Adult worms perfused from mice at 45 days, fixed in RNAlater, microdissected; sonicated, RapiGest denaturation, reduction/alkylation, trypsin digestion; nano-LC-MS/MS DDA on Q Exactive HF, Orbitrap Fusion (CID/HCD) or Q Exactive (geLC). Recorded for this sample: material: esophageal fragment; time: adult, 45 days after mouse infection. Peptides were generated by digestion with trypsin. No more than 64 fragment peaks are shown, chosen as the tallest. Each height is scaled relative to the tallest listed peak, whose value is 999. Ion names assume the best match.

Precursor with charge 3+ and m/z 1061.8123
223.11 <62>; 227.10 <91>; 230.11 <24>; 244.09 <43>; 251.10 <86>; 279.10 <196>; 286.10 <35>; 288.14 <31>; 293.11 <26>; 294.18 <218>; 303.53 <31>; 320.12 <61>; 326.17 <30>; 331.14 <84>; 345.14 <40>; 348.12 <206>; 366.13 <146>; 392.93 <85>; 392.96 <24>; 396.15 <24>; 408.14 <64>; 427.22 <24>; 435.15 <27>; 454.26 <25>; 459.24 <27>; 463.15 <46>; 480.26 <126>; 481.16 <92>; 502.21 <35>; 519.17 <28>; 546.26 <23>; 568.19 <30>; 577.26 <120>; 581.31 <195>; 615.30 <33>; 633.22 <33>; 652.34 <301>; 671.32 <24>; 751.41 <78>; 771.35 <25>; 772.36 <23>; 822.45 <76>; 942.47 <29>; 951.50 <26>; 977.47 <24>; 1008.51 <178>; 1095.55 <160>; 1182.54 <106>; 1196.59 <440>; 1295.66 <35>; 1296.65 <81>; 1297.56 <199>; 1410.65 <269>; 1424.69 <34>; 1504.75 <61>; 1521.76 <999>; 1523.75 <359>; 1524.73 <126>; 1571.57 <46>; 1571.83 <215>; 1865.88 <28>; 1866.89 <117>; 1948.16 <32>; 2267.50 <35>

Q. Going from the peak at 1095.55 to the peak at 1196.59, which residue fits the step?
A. The distance between the peaks is 101.04, which fits the residue mass of threonine (T), 101.05.

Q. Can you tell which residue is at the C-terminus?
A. K = lysine.

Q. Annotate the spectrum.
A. y2+ = 294.18, y3+ = 480.26, y4+ = 581.31, y5+ = 652.34, y6+ = 751.41, y7+ = 822.45, y8+ = 951.50, y9+ = 1008.51, y10+ = 1095.55, y11+ = 1196.59, y12+ = 1295.66, y14+ = 1521.76, b3+ = 366.13, b4+ = 481.16, b5+ = 568.19, b3-H2O+ = 348.12, b4-H2O+ = 463.15, SY-CO internal = 223.11, PE internal = 227.10, TQ internal = 230.11, QD internal = 244.09, SY internal = 251.10, YD internal = 279.10, TW internal = 288.14, YE internal = 293.11, PEV internal = 326.17, LGC[Carbamidomethyl] internal = 331.14, TQD internal = 345.14, DYE internal = 408.14, PEVT internal = 427.22, KPEV internal = 454.26, LGC[Carbamidomethyl]K internal = 459.24

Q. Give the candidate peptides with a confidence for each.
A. DSYDSTQDYELGC[Carbamidomethyl]KPEVTSGEAVATWFK (confidence 0.98)

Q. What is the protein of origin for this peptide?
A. Basement membrane-specific heparan sulfate proteoglycan core protein (A0A5K4F322), residues 6598 to 6625 (other genes whose proteins hold it: 1).

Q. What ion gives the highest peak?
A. That's y14+ at m/z 1521.76, in other words the last 14 residues (PEVTSGEAVATWFK), charge 1+.

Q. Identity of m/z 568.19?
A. The ion b5+ gives the peak at m/z 568.19; it corresponds to the first 5 residues (DSYDS), charge 1+.

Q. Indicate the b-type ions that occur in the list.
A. b3, b4 and b5.